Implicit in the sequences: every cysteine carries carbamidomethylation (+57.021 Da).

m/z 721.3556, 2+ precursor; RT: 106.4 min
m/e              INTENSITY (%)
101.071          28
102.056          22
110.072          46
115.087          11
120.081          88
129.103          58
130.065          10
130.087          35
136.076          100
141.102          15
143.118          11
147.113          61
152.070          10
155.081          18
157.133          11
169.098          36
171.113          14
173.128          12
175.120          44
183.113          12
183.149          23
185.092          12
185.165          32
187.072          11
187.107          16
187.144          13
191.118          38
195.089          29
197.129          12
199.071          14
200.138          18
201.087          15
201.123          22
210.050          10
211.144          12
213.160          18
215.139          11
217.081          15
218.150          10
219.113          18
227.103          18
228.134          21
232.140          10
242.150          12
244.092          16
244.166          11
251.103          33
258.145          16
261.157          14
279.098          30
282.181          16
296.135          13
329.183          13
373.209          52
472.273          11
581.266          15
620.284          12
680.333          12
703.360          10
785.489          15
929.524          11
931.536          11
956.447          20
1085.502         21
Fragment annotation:
  101.071 imm(Q)
  102.056 imm(E)
  120.081 imm(F)
  129.103 y1-H2O
  130.087 y1-NH3
  136.076 imm(Y)
  147.113 y1
  191.118 a2
  219.113 b2
  258.145 y2-H2O
  373.209 y3
  472.273 y4
Match: AFYDM(ox)VVQVPEK
How sure: probable, 90%
Formula: C66H100N14O20S; Bond coverage: 4 of 11; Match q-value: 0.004; Protein's organism: Caenorhabditis elegans

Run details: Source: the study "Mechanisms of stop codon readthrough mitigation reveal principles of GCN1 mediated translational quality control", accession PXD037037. Organisms in this study: Caenorhabditis elegans and Homo sapiens. Digestion was done with trypsin. Instrument used: Q Exactive HF. Fragmentation used: HCD.